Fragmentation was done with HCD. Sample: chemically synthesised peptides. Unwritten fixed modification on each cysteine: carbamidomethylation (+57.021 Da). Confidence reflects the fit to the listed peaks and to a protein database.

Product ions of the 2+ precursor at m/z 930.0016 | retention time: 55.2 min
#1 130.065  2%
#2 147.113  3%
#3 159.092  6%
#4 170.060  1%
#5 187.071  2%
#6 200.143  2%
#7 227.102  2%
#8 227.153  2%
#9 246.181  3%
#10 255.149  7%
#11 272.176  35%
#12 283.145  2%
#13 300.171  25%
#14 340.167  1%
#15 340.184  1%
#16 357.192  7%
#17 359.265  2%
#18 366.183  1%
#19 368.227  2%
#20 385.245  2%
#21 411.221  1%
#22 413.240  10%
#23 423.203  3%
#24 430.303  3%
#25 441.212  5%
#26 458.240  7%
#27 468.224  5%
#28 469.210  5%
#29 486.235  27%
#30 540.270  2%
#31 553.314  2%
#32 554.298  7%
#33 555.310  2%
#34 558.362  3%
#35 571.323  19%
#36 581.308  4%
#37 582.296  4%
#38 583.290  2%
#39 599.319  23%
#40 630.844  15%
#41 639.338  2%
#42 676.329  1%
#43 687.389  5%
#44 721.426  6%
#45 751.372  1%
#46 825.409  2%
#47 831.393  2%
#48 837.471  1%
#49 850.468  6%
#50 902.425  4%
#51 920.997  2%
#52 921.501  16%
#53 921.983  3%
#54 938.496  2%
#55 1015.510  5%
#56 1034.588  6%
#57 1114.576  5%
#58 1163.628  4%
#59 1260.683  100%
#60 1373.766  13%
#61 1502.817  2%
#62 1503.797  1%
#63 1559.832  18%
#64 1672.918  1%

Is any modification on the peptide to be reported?
The answer is no.

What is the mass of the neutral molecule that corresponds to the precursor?
Using (m/z − 1.00728) × 2, the mass is 1857.989 Da.

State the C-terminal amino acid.
Lysine (K)

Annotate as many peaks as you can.
| m/z | ion |
|---|---|
| 147.113 | y1 +K |
| 246.181 | y2 +V |
| 359.265 | y3 +L |
| 430.303 | y4 +A |
| 558.362 | y5 +Q |
| 721.426 | y6 +Y |
| 850.468 | y7 +E |
| 921.501 | y8 +A |
| 1034.588 | y9 +L |
| 1163.628 | y10 +E |
| 1260.683 | y11 +P |
| 630.844 | y11^2+ |
| 1373.766 | y12 +L |
| 687.389 | y12^2+ |
| 1502.817 | y13 +E |
| 1559.832 | y14 +G |
| 1672.918 | y15 +L |
| 300.171 | b2 +WL |
| 357.192 | b3 +G |
| 486.235 | b4 +E |
| 599.319 | b5 +L |
| 825.409 | b7 +PE |
| 938.496 | b8 +L |
| 468.224 | b4-H2O |
| 581.308 | b5-H2O |
| 272.176 | a2 |
| 458.240 | a4 |
| 571.323 | a5 |
| 920.997 | prec-H2O^2+ |
| 187.071 | GE internal |
| 227.102 | PE internal |
| 411.221 | PELA internal |
| 413.240 | LGEL internal |
| 540.270 | PELAE internal |
| 159.092 | imm. W |

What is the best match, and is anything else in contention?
{"WLGELPELAEYQALVK": 0.99}

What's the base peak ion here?
Peak m/z 1260.683 -> y11: the last 11 residues (PELAEYQALVK), charge 1+.

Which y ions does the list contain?
y1, y2, y3, y4, y5, y6, y7, y8, y9, y10, y11, y12, y13, y14 and y15.

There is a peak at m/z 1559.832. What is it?
That's y14 at m/z 1559.832, in other words the last 14 residues (GELPELAEYQALVK), charge 1+.

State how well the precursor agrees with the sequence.
Taking 930.0011 as the calculated m/z, the error equals +0.5 ppm.